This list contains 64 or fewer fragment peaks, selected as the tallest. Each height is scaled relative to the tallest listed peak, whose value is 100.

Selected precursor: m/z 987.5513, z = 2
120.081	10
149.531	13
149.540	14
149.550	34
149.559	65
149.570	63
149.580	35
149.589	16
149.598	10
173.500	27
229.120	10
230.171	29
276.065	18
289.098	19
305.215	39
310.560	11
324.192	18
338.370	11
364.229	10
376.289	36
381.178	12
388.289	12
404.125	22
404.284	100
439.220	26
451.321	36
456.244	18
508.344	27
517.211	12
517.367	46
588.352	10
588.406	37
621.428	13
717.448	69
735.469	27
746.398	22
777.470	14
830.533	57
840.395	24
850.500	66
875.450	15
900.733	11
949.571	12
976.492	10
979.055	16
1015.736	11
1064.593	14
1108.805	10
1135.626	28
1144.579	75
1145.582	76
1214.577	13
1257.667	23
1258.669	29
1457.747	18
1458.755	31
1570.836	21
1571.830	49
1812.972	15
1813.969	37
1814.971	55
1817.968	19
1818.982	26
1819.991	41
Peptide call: [TMTpro]-VLAELPATELVQAC[Carbamidomethyl]R (prob. 99%)
Mods: a TMTpro tag on the N-terminus and carbamidomethylation on C14; Elemental formula: C80[13C]7H149N21[15N]2O26S; Error: -3.0 ppm; Bonds covered: 8 of 14; Source protein: F-box only protein 2 (Fbxo2, Q80UW2); Measured neutral mass: 1973.088 Da
Ion assignments: 305.22 -> cleaved tag, 376.29 -> a1, 404.28 -> b1, 517.37 -> b2, 588.41 -> b3, 717.45 -> b4, 746.40 -> y6, 830.53 -> b5, 875.45 -> y7, 976.49 -> y8, 1144.58 -> y10, 1145.58 -> y10 13C, 1257.67 -> y11, 1258.67 -> y11 13C, 1457.75 -> y13, 1458.76 -> y13 13C, 1570.84 -> y14

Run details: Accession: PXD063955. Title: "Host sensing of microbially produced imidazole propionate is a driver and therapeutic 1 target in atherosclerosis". The material is from Mus musculus. Peptides were produced with trypsin as the protease. Instrument: Orbitrap Fusion (fragmentation by HCD).